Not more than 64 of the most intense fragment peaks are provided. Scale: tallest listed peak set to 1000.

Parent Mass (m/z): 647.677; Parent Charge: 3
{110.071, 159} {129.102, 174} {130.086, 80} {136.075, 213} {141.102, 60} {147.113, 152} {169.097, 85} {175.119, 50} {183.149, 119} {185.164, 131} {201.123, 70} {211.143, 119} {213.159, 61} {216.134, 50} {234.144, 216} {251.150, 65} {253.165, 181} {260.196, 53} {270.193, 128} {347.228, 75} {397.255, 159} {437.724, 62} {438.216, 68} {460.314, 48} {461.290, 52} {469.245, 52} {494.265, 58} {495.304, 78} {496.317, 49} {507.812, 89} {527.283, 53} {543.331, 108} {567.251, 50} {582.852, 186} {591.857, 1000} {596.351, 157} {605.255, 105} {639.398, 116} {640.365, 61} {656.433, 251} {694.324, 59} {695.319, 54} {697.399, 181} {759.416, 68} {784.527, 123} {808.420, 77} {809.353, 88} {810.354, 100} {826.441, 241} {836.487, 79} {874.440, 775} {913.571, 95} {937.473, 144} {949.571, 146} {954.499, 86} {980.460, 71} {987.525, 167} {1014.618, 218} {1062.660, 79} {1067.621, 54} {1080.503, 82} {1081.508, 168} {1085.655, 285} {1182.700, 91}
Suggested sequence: LRPQTYDLQESNVHLK
Estimated confidence: secure
Runners-up: none found
Mods: none; Calculated monoisotopic mass: 1940.0116 Da; Backbone bonds with an ion: 11 of 15; Observed mass: 1940.009 Da; Residues the ladder does not order: L1-R2, P3-Q4, S11-V13
Peaks accounted for: 874.440 (b7), 826.441 (y7), 136.075 (Imm-Y), 253.165 (b2-NH3), 697.399 (y6), 129.102 (y1-H2O), 987.525 (b8), 110.071 (Imm-H), 397.255 (y3), 596.351 (b5), 147.113 (y1), 937.473 (y8-NH3), 270.193 (b2), 605.255 (internal-PQTYD), 954.499 (y8), 130.086 (y1-NH3), 495.304 (b4), 759.416 (b6), 437.724 (b7^2), 494.265 (b8^2), 260.196 (y2), 175.119 (b3-H2O^2)
Probably mixed in: LPATEKPVLLSK (2+, m/z 648.40): 211.143 (b2), 234.144 (y2), 347.228 (y3), 460.314 (y4), 640.365 (b6), 656.433 (y6), 784.527 (y7), 836.487 (b8), 913.571 (y8), 949.571 (b9), 1014.618 (y9), 1062.660 (b10), 1085.655 (y10), 1182.700 (y11)

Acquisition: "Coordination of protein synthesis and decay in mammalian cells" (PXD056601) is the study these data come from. organism=Mus musculus. Peptides were produced with trypsin as the protease. Measured on Orbitrap Exploris 480 (HCD).